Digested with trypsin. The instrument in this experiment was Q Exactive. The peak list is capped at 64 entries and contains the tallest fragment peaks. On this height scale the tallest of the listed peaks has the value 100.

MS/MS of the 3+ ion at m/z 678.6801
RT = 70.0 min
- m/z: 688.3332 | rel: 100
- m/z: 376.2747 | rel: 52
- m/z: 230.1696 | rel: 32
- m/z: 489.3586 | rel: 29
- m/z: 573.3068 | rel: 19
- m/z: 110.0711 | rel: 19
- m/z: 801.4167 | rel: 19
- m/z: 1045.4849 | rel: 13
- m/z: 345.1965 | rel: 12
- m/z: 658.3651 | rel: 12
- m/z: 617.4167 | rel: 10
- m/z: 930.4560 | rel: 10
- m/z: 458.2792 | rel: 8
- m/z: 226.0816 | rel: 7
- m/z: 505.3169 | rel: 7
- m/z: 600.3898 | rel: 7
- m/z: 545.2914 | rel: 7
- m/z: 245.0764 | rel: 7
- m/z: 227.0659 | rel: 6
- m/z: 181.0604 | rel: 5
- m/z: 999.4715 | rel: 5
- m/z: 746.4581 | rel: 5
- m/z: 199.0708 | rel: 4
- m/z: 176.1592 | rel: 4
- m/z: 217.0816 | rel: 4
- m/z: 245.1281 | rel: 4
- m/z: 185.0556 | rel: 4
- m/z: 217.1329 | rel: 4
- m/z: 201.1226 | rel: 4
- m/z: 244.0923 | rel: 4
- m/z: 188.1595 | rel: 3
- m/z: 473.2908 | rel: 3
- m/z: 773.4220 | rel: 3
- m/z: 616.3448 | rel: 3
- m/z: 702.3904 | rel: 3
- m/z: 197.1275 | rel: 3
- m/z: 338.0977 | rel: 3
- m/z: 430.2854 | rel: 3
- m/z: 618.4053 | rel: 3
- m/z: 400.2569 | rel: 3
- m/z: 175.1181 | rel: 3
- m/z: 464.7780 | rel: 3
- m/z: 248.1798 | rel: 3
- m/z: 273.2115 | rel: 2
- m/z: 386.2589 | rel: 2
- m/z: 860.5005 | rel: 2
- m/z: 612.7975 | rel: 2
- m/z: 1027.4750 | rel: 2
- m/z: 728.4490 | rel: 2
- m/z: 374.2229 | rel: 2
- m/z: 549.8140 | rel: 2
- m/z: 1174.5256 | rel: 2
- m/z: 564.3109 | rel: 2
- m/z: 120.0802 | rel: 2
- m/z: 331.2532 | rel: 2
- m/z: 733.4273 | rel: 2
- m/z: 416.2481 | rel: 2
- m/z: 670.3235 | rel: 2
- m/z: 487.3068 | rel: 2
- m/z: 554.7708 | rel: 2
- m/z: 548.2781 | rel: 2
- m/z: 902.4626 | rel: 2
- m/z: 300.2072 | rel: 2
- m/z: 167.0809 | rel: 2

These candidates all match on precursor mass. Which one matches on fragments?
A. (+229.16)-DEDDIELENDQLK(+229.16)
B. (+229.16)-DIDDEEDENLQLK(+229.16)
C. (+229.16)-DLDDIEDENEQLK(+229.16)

Answer: C, (+229.16)-DLDDIEDENEQLK(+229.16). Matching the b and y ions to the spectrum gives 4 for A, 8 for B and 13 for C.

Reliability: 0.99
Labelled peaks:
ion	m/z
y1	376.2747
y2	489.3586
y3	617.4167
y4	746.4581
y5	860.5005
b1	345.1965
b2	458.2792
b3	573.3068
b4	688.3332
b5	801.4167
b6	930.4560
b7	1045.4849
b8	1174.5256
y3-NH3	600.3898
y4-H2O	728.4490
b4-H2O	670.3235
b7-H2O	1027.4750
a2	430.2854
a5	773.4220
a6	902.4626
int. ED-CO	217.0816
int. EN-H2O	226.0816
int. ED-H2O	227.0659
int. EN	244.0923
int. ED	245.0764
whole tag	230.1696